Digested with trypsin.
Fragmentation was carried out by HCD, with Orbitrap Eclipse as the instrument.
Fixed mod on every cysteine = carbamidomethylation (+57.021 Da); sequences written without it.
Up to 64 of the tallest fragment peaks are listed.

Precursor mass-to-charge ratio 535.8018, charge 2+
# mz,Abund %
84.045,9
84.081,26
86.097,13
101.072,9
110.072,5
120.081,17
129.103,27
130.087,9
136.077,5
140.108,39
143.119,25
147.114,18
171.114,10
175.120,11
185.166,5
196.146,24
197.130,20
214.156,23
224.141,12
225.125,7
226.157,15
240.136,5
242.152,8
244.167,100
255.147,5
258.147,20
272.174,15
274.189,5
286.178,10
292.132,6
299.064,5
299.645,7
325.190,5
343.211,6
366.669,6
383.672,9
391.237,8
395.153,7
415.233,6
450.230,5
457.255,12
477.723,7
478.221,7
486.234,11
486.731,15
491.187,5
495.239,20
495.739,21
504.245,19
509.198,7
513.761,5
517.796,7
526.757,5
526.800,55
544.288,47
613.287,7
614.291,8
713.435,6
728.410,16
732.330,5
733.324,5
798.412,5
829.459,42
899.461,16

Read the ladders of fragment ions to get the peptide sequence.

Precursor: m/z 535.8018; charge: 2+; neutral mass: 1069.589 Da.

y series from the C-terminal end, starting value H2O + H+ (19.018):
y1 175.120: +156.102 = R
y2 272.174: +97.054 = P
y3 343.211: +71.037 = A
y4 457.255: +114.044 = N
y5 544.288: +87.033 = S
y 728.410: +184.122 = a gap that may be A + L/I (this step gives no order)
y 829.459: +101.049 = T
Between the last y ion and the whole peptide (MH+): 241.14 = a gap that may be L/I + Q (this step gives no order)

That gives [241.14]T[184.122]SNAPR; these steps do not settle the rest.

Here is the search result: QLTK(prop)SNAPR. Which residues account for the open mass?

- QL: calculated 241.143, observed 241.14
- K(prop): calculated 184.121, observed 184.122
The peptide's calculated mass is 1069.588 Da.

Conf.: fairly confident, 90%
Peak labels:
  84.05 Imm-Q-NH3
  86.10 Imm-L/I
  101.07 a1
  175.12 y1
  214.16 a2
  224.14 b2-H2O
  225.13 b2-NH3
  242.15 b2
  255.15 y2-NH3
  272.17 y2
  325.19 b3-H2O
  343.21 y3
  415.23 y7++
  457.26 y4
  526.80 precursor-H2O++
  544.29 y5
  728.41 y6
  829.46 y7